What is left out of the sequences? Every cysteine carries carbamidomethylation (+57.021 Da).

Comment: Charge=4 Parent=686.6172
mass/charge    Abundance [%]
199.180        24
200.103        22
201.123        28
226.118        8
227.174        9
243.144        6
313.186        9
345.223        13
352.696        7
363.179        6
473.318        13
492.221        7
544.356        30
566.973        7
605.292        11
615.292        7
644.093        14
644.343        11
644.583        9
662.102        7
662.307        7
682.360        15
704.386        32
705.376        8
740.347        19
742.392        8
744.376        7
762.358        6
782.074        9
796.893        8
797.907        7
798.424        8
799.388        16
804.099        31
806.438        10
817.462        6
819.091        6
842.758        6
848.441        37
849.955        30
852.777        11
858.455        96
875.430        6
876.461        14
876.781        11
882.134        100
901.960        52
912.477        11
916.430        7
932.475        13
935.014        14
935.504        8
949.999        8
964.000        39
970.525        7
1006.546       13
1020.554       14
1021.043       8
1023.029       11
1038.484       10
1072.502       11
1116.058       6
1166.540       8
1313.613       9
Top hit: VAYWRQAGLSYIRFSQICAKAVR, near certain, 99%
Formula: C125H195N37O31S; Calculated monoisotopic mass: 2742.4540 Da; Error: -5.2 ppm; Source protein: ATP synthase F(1) complex subunit epsilon, mitochondrial (Atp5f1e, P56382); Species: Mus musculus; Stretches of unproven order: W4-Q6, Y11-Q16, A21-R23
Peak annotations: 200.103 [QA internal] | 201.123 [LS internal] | 345.223 [y3] | 352.696 [y6^2] | 473.318 [y4] | 544.356 [y5] | 566.973 [y14^3] | 644.093 [y21^4] | 644.343 [y21^4 iso1] | 682.360 [precursor-17^4] | 704.386 [y6] | 804.099 [y20^3] | 806.438 [y13^2] | 817.462 [y7] | 849.955 [y14^2] | 858.455 [y21^3] | 882.134 [y22^3] | 932.475 [b8] | 935.014 [y16^2] | 964.000 [b16^2] | 970.525 [y17^2]

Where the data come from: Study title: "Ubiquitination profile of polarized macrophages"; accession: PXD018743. This sample is of Mus musculus origin. Sample details: material: macrophages; treatment: lipopolysaccharide; extract: K-ε-GG ubiquitin remnant peptide enrichment. The proteins underwent trypsin digestion. The instrument in this experiment was Q Exactive; ions were fragmented by HCD.